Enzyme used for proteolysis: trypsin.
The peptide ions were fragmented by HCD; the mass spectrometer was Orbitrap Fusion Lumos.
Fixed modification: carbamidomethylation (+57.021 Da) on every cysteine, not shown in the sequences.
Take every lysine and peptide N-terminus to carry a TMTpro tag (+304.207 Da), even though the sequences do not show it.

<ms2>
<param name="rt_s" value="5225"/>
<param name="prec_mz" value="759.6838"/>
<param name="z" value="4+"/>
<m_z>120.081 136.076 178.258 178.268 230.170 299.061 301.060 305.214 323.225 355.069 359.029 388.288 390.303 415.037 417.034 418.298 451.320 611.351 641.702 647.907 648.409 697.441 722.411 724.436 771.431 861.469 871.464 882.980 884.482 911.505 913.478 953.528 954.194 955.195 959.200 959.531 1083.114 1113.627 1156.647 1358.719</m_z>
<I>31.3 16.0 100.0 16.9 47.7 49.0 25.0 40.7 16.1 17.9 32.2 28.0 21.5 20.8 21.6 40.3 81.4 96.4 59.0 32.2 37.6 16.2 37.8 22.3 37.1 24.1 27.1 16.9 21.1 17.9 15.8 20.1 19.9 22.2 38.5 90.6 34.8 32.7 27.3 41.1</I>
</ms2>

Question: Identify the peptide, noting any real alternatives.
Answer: IMVVKDVEREDIEFICK
Confidence in the match: firm

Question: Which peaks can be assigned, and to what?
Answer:
  451.320 y1
  611.351 y2
  724.436 y3
  1113.627 y6
  871.464 y11++
  418.298 b1
  648.409 b3
  647.907 b6++
  697.441 b7++
  641.702 b11+++
  1083.114 b13++
  722.411 b13+++
  1156.647 b14++
  771.431 b14+++
  953.528 b11-NH3++
  390.303 a1
  120.081 Imm-F
  305.214 tag ion

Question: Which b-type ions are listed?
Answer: b1, b3, b6, b7, b11, b13 and b14.

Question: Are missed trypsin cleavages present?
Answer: 2 (after K5 and R9).